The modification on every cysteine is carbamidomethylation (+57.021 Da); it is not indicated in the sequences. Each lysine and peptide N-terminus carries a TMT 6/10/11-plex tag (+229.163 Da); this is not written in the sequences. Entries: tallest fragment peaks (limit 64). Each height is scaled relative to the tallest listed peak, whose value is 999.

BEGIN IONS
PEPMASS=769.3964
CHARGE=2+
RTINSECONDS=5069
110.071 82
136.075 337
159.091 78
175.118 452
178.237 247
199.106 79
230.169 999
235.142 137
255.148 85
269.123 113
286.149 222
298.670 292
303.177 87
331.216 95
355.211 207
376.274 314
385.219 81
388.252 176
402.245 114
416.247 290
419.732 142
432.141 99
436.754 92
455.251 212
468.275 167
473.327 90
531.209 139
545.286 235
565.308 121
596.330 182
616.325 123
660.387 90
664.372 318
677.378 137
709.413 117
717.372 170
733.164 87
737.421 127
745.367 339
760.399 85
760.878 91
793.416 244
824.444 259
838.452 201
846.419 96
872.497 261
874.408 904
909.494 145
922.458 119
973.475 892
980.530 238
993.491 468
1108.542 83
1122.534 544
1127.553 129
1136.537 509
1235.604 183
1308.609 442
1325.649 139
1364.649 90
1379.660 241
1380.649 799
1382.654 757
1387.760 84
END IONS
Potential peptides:
- WEAEEVYVQR [confident, 99%]
Mods: only the fixed ones
Formula: C67[13C]4H105N16[15N]O21
Calculated mass: 1536.7775 Da
Mass error: +0.5 ppm
Matched intensity: 53%
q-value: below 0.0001
Source protein: Ig-like domain-containing protein (AZGP1, A0ABI7WDX1)
Protein positions: 168-177
Organism: Felis catus
Interpreted peaks:
mz,ion
175.12,y1
303.18,y2
402.25,y3
565.31,y4
664.37,y5
793.42,y6
922.46,y7
993.49,y8
1122.53,y9
416.25,b1
545.29,b2
616.33,b3
745.37,b4
874.41,b5
973.48,b6
1136.54,b7
1235.60,b8
286.15,y2-NH3
385.22,y3-NH3
388.25,a1
717.37,a4
846.42,a5
1108.54,a7
760.88,p-NH3^2
136.08,imm Y
159.09,imm W
230.17,tag ion

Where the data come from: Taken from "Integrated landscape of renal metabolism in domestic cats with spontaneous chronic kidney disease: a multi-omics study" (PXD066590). The origin of the sample is Felis catus. Sample conditions: material: kidney cortex. Enzymatic digestion was performed using trypsin. Run on Orbitrap Fusion Lumos.